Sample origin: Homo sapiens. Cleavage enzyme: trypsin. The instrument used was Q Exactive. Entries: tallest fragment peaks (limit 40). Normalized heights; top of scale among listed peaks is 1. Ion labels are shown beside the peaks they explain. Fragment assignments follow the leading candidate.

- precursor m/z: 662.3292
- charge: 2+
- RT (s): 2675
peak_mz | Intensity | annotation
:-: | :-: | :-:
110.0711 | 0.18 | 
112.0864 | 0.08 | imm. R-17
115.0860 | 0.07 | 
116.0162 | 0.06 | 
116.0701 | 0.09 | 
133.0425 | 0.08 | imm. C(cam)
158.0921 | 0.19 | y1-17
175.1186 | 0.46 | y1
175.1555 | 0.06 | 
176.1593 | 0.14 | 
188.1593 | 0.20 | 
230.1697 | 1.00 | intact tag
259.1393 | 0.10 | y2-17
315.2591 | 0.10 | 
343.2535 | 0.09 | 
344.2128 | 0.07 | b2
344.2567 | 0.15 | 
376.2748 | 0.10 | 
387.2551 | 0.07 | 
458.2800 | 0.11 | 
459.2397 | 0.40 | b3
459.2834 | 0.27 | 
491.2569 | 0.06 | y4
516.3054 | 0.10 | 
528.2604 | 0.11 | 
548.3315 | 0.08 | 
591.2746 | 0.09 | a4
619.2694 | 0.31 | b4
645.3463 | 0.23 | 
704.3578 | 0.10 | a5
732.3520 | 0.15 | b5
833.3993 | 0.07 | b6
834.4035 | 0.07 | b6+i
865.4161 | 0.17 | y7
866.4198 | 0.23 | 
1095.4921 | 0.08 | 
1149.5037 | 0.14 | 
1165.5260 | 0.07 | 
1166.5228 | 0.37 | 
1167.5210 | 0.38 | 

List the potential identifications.
(tmt)-GGDC(cam)LTSQTR
Posterior probability: 0.99

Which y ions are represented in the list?
y1, y4 and y7.